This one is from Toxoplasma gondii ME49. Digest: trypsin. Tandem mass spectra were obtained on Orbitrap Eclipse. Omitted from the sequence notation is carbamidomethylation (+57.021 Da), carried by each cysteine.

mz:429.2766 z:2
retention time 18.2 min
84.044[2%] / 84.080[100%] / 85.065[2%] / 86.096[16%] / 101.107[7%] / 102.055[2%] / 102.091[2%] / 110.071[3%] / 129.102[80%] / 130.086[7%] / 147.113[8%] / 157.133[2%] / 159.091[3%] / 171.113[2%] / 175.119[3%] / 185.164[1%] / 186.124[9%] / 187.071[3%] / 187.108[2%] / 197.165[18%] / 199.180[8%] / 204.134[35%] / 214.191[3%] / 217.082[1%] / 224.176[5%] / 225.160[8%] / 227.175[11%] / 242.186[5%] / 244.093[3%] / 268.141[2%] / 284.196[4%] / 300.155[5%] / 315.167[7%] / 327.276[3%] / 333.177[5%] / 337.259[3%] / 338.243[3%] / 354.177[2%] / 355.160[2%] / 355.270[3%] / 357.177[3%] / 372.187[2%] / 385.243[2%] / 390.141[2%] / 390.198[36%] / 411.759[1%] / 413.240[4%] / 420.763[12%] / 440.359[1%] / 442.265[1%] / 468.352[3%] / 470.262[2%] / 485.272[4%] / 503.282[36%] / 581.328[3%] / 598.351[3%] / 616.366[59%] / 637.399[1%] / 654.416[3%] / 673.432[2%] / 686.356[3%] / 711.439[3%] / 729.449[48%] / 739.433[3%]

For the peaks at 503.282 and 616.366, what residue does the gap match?
The difference is 113.084, which corresponds to leucine or isoleucine (L/I), residue mass 113.084.

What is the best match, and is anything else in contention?
KLLLGEGK, 99%

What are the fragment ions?
84.080 (imm. K-NH3) | 129.102 (y1-H2O) | 616.366 (y6) | 729.449 (y7) | 390.198 (y4) | 503.282 (y5) | 204.134 (y2) | 86.096 (imm. L/I) | 420.763 (precursor-NH3 2+) | 227.175 (LL internal) | 186.124 (y2-H2O) | 147.113 (y1) | 199.180 (LL-CO internal) | 225.160 (b2-NH3) | 130.086 (y1-NH3) | 315.167 (y3-H2O) | 101.107 (a1) | 333.177 (y3) | 224.176 (b2-H2O) | 242.186 (b2) | 300.155 (LGE internal) | 413.240 (LLGE internal) | 485.272 (y5-H2O) | 284.196 (LLG internal) | 355.270 (b3) | 654.416 (b6) | 338.243 (b3-NH3) | 468.352 (b4) | 711.439 (b7) | 357.177 (LGEG internal) | 214.191 (a2) | 598.351 (y6-H2O) | 337.259 (b3-H2O) | 327.276 (a3) | 187.071 (GE internal) | 244.093 (GEG internal) | 187.108 (y2-NH3) | 372.187 (y4-H2O) | 102.055 (imm. E) | 171.113 (LG internal) | 84.044 (imm. E-H2O) | 440.359 (a4)

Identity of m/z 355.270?
The signal at m/z 355.270 corresponds to b3, namely the first 3 residues (KLL), charge 1+.